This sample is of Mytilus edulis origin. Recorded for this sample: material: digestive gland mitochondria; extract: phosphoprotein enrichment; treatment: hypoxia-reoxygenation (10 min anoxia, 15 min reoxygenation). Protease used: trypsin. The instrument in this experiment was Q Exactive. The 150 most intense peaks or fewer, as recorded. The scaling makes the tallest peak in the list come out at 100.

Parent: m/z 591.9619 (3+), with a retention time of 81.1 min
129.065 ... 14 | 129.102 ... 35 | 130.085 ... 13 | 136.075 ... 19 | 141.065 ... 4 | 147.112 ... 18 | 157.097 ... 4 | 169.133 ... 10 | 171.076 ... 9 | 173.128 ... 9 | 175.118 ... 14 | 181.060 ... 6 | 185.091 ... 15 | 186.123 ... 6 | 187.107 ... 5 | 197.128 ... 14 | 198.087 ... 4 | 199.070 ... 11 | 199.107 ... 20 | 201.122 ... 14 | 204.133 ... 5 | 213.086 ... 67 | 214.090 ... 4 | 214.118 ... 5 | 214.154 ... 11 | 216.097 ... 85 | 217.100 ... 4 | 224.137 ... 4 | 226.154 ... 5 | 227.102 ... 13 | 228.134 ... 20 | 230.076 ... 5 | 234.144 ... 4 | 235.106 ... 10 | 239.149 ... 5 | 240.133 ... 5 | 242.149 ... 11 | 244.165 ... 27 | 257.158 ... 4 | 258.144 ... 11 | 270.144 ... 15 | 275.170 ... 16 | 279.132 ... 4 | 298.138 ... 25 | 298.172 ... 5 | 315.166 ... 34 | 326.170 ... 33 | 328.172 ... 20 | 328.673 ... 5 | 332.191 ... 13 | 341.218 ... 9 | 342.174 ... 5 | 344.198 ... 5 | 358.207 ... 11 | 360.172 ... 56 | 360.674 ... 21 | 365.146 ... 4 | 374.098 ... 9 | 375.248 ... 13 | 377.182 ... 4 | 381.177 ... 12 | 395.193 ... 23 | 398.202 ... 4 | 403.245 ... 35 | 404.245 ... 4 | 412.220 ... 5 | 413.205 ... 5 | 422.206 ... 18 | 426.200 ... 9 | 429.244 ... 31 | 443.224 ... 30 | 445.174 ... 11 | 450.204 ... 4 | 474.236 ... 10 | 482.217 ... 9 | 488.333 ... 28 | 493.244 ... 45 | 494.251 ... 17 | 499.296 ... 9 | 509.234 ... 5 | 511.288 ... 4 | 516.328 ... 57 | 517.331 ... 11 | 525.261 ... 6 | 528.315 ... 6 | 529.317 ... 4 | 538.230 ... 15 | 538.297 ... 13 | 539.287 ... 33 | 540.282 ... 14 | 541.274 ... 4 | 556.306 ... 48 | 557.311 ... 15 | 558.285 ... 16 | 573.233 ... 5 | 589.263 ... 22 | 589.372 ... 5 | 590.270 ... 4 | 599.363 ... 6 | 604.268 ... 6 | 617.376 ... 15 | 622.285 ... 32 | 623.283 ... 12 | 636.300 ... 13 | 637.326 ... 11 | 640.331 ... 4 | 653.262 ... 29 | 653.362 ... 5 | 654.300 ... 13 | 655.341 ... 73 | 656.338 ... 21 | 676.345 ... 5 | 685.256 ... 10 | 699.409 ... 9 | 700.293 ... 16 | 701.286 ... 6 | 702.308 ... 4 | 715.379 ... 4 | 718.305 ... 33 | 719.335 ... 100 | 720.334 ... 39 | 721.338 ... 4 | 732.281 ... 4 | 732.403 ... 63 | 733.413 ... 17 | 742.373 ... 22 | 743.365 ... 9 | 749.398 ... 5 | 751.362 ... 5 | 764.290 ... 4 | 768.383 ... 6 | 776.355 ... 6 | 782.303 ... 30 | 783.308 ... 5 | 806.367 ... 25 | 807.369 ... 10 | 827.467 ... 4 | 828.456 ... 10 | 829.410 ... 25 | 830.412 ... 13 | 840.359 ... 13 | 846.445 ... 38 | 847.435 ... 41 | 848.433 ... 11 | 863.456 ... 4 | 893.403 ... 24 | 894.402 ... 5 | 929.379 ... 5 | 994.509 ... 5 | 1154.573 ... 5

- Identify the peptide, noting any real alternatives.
  #1 TNVQLPDLSSPEAM[Oxidation]QK (near certain)

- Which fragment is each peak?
  - y1-H2O, 129.10
- y1-NH3, 130.09
- y1, 147.11
- b2-H2O, 198.09
- b2-NH3, 199.07
- b2, 216.10
- b2 13C, 217.10
- y2-H2O, 257.16
- y2-NH3, 258.14
- y2, 275.17
- b3-NH3, 298.14
- b3, 315.17
- internal LPD, 326.17
- y6-CH4SO^2, 328.17
- y6-CH4SO^2 13C, 328.67
- internal VQL, 341.22
- internal NVQ, 342.17
- y3-CH4SO, 358.21
- y6^2, 360.17
- y6^2 13C, 360.67
- y3, 422.21
- b4-NH3, 426.20
- y4-CH4SO, 429.24
- b4, 443.22
- internal PEAM[Oxidation], 445.17
- y4, 493.24
- y4 13C, 494.25
- a5, 528.32
- a5 13C, 529.32
- b5-H2O, 538.30
- b5-NH3, 539.29
- b5, 556.31
- b5 13C, 557.31
- y5-CH4SO, 558.29
- internal PEAM[Oxidation]Q, 573.23
- y5-H2O, 604.27
- y5, 622.29
- y5 13C, 623.28
- b6, 653.36
- y6-CH4SO, 655.34
- y6-CH4SO 13C, 656.34
- y6-NH3, 702.31
- y6, 719.34
- y6 13C, 720.33
- y6 13C2, 721.34
- y7-CH4SO, 742.37
- b7-NH3, 751.36
- b7, 768.38
- y7, 806.37
- y7 13C, 807.37
- b8-H2O, 863.46
- y8, 893.40
- y8 13C, 894.40

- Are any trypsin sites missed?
  None present.